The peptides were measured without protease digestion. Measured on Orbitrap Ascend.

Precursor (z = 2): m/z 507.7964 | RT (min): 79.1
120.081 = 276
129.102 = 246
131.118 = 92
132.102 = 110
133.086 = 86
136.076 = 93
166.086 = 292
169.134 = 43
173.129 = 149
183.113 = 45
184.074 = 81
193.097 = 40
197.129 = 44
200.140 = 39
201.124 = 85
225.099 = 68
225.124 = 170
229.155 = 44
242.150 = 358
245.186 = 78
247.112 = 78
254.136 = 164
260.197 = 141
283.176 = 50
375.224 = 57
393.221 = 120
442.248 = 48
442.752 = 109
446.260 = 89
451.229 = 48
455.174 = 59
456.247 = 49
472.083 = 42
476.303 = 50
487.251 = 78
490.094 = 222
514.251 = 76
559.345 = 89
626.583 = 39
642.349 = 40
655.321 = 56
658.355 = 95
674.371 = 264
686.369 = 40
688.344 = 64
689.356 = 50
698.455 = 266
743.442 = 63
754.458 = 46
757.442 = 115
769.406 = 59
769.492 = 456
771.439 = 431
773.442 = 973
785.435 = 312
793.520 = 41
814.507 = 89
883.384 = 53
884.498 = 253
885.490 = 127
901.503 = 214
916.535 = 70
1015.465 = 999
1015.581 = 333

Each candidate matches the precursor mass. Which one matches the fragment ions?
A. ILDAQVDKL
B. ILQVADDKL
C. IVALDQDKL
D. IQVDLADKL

Pick D, IQVDLADKL. Tally of matched b and y ions: 5 for A, 5 for B, 5 for C and 11 for D.

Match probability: 99%
Marked peaks: 132.102 [y1]; 260.197 [y2]; 375.224 [y3]; 446.260 [y4]; 559.345 [y5]; 674.371 [y6]; 773.442 [y7]; 901.503 [y8]; 242.150 [b2]; 456.247 [b4]; 442.248 [b8^2]; 225.124 [b2-17]